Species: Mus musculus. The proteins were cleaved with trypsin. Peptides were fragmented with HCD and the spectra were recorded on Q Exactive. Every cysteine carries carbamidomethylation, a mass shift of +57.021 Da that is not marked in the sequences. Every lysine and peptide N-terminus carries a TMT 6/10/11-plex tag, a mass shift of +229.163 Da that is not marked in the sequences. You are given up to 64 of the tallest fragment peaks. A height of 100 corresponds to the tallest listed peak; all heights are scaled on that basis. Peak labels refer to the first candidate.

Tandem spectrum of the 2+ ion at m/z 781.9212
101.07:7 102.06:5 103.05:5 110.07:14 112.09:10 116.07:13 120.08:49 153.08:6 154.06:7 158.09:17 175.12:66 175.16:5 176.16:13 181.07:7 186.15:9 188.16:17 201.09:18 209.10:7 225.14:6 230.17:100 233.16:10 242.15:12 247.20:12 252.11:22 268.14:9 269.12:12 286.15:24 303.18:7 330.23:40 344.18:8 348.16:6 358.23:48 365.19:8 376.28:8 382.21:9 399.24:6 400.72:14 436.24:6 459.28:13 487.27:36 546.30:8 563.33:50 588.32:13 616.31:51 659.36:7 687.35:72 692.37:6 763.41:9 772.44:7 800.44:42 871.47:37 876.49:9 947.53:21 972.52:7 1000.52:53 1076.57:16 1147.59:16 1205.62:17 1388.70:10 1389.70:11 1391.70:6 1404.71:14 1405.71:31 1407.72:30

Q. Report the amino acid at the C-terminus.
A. Residue: arginine (R).

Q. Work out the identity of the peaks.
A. 175.12 = y1 +R, 303.18 = y2 +Q, 563.33 = y4 +FL, 692.37 = y5 +E, 763.41 = y6 +A, 382.21 = y6++, 876.49 = y7 +L, 947.53 = y8 +A, 1076.57 = y9 +E, 1205.62 = y10 +E, 358.23 = b1 +Q, 487.27 = b2 +E, 616.31 = b3 +E, 687.35 = b4 +A, 800.44 = b5 +L, 871.47 = b6 +A, 1000.52 = b7 +E, 1147.59 = b8 +F, 158.09 = y1-NH3, 286.15 = y2-NH3, 399.24 = y3-NH3, 546.30 = y4-NH3, 330.23 = a1, 459.28 = a2, 588.32 = a3, 659.36 = a4, 772.44 = a5, 972.52 = a7, 201.09 = internal EA, 242.15 = internal LQ, 348.16 = internal AEF, 101.07 = Q immonium, 102.06 = E immonium, 112.09 = R-NH3 immonium, 120.08 = F immonium, 230.17 = intact tag

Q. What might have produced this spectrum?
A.
#1 QEEALAEFLQR [almost certain, 99%]

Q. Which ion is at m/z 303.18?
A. The peak at m/z 303.18 belongs to y2, i.e. the last 2 residues (QR), charge 1+.

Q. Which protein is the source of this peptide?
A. Vacuolar protein sorting-associated protein 18 homolog (Vps18, Q8R307), residues 465 to 475.

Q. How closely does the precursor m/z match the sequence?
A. The m/z should be 781.9224 in theory, so the error is -1.6 ppm.

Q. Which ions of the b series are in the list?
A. b1, b2, b3, b4, b5, b6, b7 and b8.